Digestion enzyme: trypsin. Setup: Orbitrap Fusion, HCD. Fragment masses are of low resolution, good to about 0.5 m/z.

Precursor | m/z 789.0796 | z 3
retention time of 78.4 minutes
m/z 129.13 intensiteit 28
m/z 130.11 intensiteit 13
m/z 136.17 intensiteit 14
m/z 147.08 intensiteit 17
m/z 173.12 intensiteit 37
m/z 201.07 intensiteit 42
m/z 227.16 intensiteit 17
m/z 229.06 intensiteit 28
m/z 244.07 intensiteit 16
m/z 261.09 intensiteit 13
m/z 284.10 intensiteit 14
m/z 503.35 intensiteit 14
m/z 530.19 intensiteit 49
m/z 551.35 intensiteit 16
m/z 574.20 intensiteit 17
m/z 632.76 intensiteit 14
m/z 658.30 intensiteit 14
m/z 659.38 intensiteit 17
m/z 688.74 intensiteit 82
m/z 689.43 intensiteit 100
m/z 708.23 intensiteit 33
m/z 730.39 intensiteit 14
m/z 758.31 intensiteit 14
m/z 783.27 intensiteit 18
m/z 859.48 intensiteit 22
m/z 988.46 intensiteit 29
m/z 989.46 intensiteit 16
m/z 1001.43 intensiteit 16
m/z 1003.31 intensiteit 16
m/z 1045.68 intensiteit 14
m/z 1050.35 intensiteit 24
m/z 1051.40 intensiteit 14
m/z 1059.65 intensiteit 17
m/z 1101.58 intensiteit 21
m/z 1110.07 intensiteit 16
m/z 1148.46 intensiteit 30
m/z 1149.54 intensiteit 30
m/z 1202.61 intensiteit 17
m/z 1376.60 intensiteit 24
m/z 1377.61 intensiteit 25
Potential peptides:
* GADLRYNMELTLEEAVRGVTK 99%
Modified residues: none; Chemical formula: C101H169N29O34S; Monoisotopic mass: 2364.2107 Da; Matched intensity: 53%; Backbone bonds with an ion: 10 of 20; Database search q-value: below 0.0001; Stretches of unproven order: G1-D3, L4-E9, V16-V19
Assigned peaks:
147.08	y1
659.38	y6
730.39	y7
859.48	y8
988.46	y9
1101.58	y10
551.35	y10++
1202.61	y11
708.23	y18+++
244.07	b3
1050.35	b9
632.76	b11++
1377.61	b12
689.43	b12++
1059.65	b19++
129.13	b2 or y1-H2O
658.30	y12++ or b6-H2O
1001.43	b18-NH3++ or b18-H2O++
1110.07	b20++ or y19-H2O++
783.27	prec-H2O+++
136.17	immonium Y
989.46	y9 M+1
1051.40	b9 M+1